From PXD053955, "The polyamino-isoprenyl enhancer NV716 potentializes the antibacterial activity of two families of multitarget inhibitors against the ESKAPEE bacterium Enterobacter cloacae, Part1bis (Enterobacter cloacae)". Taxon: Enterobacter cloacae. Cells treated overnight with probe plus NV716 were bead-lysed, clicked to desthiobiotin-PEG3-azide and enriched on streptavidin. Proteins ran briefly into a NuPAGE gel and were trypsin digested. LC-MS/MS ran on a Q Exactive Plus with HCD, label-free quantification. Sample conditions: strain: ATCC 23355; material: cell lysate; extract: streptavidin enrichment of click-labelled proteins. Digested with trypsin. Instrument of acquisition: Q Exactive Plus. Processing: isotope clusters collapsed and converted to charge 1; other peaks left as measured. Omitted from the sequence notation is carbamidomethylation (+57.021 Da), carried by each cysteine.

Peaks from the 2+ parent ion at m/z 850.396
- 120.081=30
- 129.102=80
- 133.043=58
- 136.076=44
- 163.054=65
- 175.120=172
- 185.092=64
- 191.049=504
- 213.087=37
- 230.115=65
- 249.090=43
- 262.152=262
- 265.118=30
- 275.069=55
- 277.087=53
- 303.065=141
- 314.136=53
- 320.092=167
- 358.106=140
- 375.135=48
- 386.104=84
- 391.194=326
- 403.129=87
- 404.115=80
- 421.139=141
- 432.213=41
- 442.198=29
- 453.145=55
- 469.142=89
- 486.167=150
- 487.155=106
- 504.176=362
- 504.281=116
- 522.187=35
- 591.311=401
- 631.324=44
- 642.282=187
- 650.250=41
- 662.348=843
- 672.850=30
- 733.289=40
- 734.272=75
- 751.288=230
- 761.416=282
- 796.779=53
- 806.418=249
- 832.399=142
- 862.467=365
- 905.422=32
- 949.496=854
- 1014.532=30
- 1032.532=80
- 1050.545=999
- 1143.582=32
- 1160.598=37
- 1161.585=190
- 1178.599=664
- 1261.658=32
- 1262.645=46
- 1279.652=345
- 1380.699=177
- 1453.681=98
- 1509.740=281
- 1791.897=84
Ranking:
* [Carbamyl]-M[Oxidation]ETTQTSTVASIESR - good
Mods: carbamylation on the N-terminus and oxidation on M1
Backbone bonds with an ion: 14 of 14
Observed mass: 1698.777 Da
Residues the ladder does not order: none
Fragment ions: 163.054 [a(1)], 175.120 [y(1)], 191.049 [b(1)], 230.115 [int TQ], 262.152 [y(2)], 320.092 [b(2)], 391.194 [y(3)], 403.129 [b(3)-H2O], 421.139 [b(3)], 432.213 [int TTQT], 504.176 [b(4)-H2O], 504.281 [y(4)], 522.187 [b(4)], 591.311 [y(5)], 631.324 [y(12)-H2O++], 650.250 [b(5)], 662.348 [y(6)], 733.289 [b(6)-H2O], 734.272 [b(6)-NH3], 751.288 [b(6)], 761.416 [y(7)], 862.467 [y(8)], 949.496 [y(9)], 1032.532 [y(10)-H2O], 1050.545 [y(10)], 1160.598 [y(11)-H2O], 1161.585 [y(11)-NH3], 1178.599 [y(11)], 1279.652 [y(12)], 1380.699 [y(13)], 1509.740 [y(14)]